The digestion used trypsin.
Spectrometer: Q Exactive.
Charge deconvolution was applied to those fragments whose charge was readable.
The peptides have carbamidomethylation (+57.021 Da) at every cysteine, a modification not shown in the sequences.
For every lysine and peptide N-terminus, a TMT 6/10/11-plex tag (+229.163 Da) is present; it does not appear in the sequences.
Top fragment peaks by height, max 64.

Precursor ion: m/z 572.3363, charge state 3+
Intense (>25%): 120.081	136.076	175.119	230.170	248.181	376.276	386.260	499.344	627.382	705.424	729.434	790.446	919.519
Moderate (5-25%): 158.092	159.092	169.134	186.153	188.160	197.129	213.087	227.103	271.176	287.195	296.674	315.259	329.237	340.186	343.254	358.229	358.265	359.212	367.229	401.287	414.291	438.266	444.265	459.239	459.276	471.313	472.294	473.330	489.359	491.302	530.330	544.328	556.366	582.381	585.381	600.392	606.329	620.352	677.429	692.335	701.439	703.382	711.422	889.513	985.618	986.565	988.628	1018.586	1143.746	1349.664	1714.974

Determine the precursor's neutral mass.
Neutral mass: 1713.987 Da; formula: (m/z − 1.00728) × 3.

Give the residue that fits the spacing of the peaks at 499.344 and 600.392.
The residue matching the gap of 101.048 is threonine (T), residue mass 101.048.

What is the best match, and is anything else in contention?
GVLTEPVYPEIIR
Conf.: near certain, 99%
Other contenders: nothing close

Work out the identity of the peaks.
imm. Y = 136.076, y1-NH3 = 158.092, y1 = 175.119, intact tag = 230.170, y2-NH3 = 271.176, b1 = 287.195, int(PEI) = 340.186, a2 = 358.265, b2 = 386.260, y3 = 401.287, b3 = 499.344, y4 = 530.330, b4-H2O = 582.381, b4 = 600.392, y5 = 627.382, a5 = 701.439, b5-H2O = 711.422, b5 = 729.434, y6 = 790.446, y7 = 889.513, y8 = 986.565

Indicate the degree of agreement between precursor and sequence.
Calculation gives m/z 572.3362, hence an error of +0.2 ppm.